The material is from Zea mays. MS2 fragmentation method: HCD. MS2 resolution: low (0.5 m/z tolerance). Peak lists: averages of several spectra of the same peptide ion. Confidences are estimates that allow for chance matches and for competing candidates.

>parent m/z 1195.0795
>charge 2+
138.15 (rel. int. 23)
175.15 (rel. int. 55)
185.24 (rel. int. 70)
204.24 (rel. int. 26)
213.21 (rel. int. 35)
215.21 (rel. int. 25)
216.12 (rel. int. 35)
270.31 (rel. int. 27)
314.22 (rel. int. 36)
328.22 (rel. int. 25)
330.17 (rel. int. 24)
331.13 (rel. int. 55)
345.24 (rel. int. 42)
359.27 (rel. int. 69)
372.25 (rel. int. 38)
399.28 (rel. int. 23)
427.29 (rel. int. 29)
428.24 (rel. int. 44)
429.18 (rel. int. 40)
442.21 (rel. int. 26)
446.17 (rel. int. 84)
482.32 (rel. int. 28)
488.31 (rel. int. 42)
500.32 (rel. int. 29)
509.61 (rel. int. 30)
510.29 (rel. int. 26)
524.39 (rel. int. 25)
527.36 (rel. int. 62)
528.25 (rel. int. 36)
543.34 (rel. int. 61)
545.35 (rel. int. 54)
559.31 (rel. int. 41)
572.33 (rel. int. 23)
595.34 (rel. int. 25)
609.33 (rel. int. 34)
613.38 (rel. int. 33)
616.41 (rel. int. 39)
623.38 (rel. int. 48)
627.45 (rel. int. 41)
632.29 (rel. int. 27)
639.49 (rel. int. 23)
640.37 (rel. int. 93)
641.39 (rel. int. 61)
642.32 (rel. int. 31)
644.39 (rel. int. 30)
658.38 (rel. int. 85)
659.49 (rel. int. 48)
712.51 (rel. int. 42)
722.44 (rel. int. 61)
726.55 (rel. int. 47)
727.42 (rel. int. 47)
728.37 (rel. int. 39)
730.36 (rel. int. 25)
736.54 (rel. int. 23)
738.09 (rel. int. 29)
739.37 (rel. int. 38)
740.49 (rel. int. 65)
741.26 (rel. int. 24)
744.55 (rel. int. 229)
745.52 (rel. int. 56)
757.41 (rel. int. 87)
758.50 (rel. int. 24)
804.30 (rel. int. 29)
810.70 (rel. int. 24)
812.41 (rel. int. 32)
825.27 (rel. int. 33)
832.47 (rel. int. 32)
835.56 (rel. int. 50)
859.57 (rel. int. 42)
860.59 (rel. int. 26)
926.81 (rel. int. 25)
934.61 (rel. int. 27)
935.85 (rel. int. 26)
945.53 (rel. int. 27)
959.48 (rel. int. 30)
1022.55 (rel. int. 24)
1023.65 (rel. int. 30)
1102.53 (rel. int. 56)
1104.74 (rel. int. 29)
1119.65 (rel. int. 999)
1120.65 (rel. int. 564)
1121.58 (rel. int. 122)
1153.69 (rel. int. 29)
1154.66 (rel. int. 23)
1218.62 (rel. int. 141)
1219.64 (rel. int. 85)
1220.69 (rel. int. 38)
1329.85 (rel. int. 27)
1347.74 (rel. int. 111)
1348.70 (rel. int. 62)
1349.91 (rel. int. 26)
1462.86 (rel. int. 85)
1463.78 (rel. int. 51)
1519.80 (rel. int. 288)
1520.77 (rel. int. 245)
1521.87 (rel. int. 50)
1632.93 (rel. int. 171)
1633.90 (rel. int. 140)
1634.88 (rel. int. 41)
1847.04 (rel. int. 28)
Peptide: VITNDDVLGDEVPYDQQEALR
ID confidence: 99%
Molecular formula: C102H161N27O39 | Theoretical neutral mass: 2388.1445 Da | Explained intensity: 67% | Cleavages seen: 18 of 20
Labelled peaks: 1119.65 [y9]; 1120.65 [y9 M+1]; 1519.80 [y13]; 1520.77 [y13 M+1]; 744.55 [y6]; 1632.93 [y14]; 1218.62 [y10]; 1633.90 [y14 M+1]; 1347.74 [y11]; 640.37 [b6-H2O]; 757.41 [b7]; 1219.64 [y10 M+1]; 658.38 [b6]; 1462.86 [y12]; 185.24 [a2]; 359.27 [y3]; 740.49 [b7-NH3]; 1348.70 [y11 M+1]; 543.34 [b5]; 1102.53 [y9-NH3]; 745.52 [y6 M+1]; 175.15 [y1]; 1463.78 [y12 M+1]; 659.49 [b6 M+1]; 726.55 [y6-H2O]; 428.24 [b4]; 859.57 [y7]; 488.31 [y4]; 616.41 [y5]; 739.37 [b7-H2O]; 314.22 [b3]; 213.21 [b2]; 1153.69 [b11-H2O]; 1847.04 [y16]; 270.31 [y2-H2O]; 860.59 [y7 M+1]; 758.50 [b7 M+1]; 1022.55 [y8]